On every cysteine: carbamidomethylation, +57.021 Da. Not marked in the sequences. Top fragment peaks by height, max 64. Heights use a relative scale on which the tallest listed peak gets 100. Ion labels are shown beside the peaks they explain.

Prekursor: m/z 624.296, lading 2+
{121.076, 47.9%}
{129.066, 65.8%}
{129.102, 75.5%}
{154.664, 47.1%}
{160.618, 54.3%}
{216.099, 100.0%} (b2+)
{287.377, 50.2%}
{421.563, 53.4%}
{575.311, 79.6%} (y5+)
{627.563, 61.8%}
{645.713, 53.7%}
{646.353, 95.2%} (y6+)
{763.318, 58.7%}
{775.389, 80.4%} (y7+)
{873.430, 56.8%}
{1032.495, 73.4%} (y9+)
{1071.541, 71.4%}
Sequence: TNEQEAVETAR
Posterior probability: 0.90
Not ruled out: none close
Modifications: none | Cleavages seen: 4 of 10 | Protein match: UBC core domain-containing protein (LOC112287123, A9TIG8) | Residues: 137-147 | Organism: Physcomitrium patens | Measured neutral mass: 1246.577 Da | Order taken from the database: T1-N2, E3-Q4, V7-R11

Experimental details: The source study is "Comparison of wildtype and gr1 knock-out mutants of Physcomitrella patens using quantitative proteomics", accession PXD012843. The sample comes from Physcomitrium patens. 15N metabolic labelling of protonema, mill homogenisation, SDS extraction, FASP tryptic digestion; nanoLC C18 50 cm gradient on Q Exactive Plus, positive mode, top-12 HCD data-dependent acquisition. Sample conditions: material: protonema; treatment: high light; time: 1 h; mixed genotypes: wild type background (plastid roGFP2 sensor line) and gr1 knockout. Cleavage enzyme: trypsin. Fragmentation = HCD.